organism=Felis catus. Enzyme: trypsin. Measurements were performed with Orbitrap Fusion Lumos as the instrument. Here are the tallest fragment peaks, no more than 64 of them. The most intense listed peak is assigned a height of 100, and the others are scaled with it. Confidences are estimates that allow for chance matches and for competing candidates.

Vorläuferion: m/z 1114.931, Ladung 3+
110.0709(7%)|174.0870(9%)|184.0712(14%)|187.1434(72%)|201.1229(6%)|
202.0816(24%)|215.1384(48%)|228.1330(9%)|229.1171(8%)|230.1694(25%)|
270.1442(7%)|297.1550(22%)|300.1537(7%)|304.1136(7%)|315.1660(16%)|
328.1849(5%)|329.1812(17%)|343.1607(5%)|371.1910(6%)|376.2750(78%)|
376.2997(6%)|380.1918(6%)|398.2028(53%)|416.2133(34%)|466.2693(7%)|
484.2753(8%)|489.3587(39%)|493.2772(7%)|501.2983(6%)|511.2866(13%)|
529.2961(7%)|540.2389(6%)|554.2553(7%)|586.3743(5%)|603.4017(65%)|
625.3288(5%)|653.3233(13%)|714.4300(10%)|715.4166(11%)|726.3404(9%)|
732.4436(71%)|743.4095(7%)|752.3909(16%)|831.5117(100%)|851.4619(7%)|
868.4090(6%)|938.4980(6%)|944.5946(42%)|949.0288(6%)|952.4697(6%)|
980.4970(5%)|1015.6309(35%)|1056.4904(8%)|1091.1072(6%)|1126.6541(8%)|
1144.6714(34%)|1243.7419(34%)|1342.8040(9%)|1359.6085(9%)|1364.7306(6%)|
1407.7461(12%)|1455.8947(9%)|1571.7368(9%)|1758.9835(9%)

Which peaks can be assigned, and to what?
376.2750 = y1, 489.3587 = y2, 603.4017 = y3, 732.4436 = y4, 831.5117 = y5, 944.5946 = y6, 1015.6309 = y7, 1144.6714 = y8, 1243.7419 = y9, 1342.8040 = y10, 1455.8947 = y11, 1091.1072 = y18^2, 1407.7461 = y25^2, 215.1384 = b2, 329.1812 = b3, 416.2133 = b4, 529.2961 = b5, 586.3743 = y3-NH3, 714.4300 = y4-H2O, 715.4166 = y4-NH3, 398.2028 = b4-H2O, 511.2866 = b5-H2O, 187.1434 = a2, 501.2983 = a5, 174.0870 = internal NS-CO, 184.0712 = internal NS-H2O, 201.1229 = internal SI, 202.0816 = internal NS, 228.1330 = internal LN, 229.1171 = internal DL, 297.1550 = internal LNS-H2O, 300.1537 = internal VEA, 304.1136 = internal STD, 315.1660 = internal LNS, 328.1849 = internal DLV, 343.1607 = internal VEN, 110.0709 = immonium H, 230.1694 = cleaved tag

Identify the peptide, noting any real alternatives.
TLNSISTSTDAASVVHSTDLVVEAIVENLK(+229.16)
Confidence in the match: 99%
Other possibilities: n/a

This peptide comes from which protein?
3-hydroxyacyl-CoA dehydrogenase (HADH, A0ABI7YAW0), residues 102 to 131.

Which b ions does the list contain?
b2, b3, b4 and b5.

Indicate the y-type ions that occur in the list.
y1, y2, y3, y4, y5, y6, y7, y8, y9, y10, y11, y18 and y25.